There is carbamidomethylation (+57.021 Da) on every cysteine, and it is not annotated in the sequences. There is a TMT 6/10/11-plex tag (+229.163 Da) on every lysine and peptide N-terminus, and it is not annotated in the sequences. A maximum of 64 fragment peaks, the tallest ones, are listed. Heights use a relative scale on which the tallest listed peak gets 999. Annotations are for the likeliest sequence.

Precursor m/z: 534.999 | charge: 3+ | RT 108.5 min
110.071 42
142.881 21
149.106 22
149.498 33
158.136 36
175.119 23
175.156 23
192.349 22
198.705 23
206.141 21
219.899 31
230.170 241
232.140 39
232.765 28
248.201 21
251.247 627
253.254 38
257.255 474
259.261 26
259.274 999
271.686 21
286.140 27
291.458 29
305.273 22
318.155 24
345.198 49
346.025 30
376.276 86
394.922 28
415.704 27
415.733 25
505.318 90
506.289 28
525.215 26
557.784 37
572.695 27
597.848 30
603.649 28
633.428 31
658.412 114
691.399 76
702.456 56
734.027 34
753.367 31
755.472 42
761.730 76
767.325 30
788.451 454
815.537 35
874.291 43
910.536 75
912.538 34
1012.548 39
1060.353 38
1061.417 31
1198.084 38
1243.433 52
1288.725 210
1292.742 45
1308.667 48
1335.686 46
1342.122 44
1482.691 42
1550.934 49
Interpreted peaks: y1 +K 376.276; y2 +E 505.318; y3 +W 691.399; y4 +P 788.451; b1 +D 345.198; b2 +K 702.456; b3 +L 815.537; intact tag 230.170
Rank 1: DKLPWEK - 99%
Cleavages seen: 6 of 6
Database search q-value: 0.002
Taxon: Mytilus galloprovincialis

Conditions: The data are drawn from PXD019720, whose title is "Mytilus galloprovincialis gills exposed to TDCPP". The material is from Mytilus galloprovincialis. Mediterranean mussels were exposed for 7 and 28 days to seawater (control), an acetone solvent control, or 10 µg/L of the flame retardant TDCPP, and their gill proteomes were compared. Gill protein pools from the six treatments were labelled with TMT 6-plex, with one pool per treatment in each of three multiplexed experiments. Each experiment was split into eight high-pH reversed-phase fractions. Recorded for this sample: run type: fraction series; material: gills; mixed conditions: control, solvent control (acetone) and TDCPP 10 µg/L at 7 and 28 days; extract: high pH reversed-phase peptide fraction; fraction: fraction 6. Protease used: trypsin. MS instrument: LTQ Orbitrap Elite.